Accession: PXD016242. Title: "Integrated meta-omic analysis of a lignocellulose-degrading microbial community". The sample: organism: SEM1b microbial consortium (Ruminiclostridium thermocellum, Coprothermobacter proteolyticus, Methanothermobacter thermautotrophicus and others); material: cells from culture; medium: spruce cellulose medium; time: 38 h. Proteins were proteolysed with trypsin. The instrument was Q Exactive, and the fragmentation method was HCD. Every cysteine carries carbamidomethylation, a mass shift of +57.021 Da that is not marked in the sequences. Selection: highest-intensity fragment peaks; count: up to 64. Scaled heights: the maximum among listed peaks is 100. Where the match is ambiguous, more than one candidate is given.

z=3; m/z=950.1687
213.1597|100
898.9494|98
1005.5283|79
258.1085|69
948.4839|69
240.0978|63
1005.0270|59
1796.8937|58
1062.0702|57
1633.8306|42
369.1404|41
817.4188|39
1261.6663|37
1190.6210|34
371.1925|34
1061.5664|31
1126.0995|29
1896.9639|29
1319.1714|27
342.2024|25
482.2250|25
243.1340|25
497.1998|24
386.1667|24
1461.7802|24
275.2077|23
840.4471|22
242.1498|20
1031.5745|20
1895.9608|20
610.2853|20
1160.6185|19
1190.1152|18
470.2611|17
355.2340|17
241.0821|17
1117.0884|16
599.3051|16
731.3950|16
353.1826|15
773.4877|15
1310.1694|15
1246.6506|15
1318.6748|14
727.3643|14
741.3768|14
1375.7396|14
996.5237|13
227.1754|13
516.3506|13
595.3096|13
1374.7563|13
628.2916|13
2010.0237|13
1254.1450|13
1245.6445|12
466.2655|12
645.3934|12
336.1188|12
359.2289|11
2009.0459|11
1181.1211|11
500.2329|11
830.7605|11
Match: VLEQEQLLVYGDSLTEEEKEQLKK 99%
Calculated monoisotopic mass: 2847.4753 Da
Precursor mass error: +3.1 ppm
Intensity explained: 83%
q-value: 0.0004
Protein match: GTP-dependent nucleic acid-binding protein EngD (COPRO5265_1291, B5Y9Z6)
Species: Coprothermobacter proteolyticus
Residues the ladder does not order: V1-L2, G11-D12, Q21-L22
Assigned peaks: 213.1597 is b2+, 227.1754 is internal LL, 240.0978 is internal EQ-H2O, 242.1498 is internal QL, 243.1340 is internal LE, 258.1085 is internal EQ, 275.2077 is y2+, 336.1188 is internal YGD, 342.2024 is b3+, 353.1826 is internal LEQ-H2O, 355.2340 is internal QLL, 371.1925 is internal LEQ, 386.1667 is internal QEQ, 470.2611 is b4+, 500.2329 is internal LEQE, 516.3506 is y4+, 599.3051 is b5+, 645.3934 is y5+, 727.3643 is b6+, 731.3950 is y12++, 773.4877 is y6+, 817.4188 is y14++, 840.4471 is b7+, 898.9494 is y15++, 948.4839 is y16++, 1005.0270 is y17++, 1005.5283 is y17++ iso1, 1031.5745 is y8+, 1061.5664 is y18++, 1062.0702 is y18++ iso1, 1117.0884 is y19-NH3++, 1160.6185 is y9+, 1181.1211 is y20-H2O++, 1190.1152 is y20++, 1190.6210 is y20++ iso1, 1245.6445 is y21-NH3++, 1254.1450 is y21++, 1261.6663 is y10+, 1318.6748 is y22++, 1319.1714 is y22++ iso1, 1374.7563 is y11+, 1461.7802 is y12+, 1633.8306 is y14+, 1796.8937 is y15+, 1895.9608 is y16+, 1896.9639 is y16+ iso1, 2009.0459 is y17+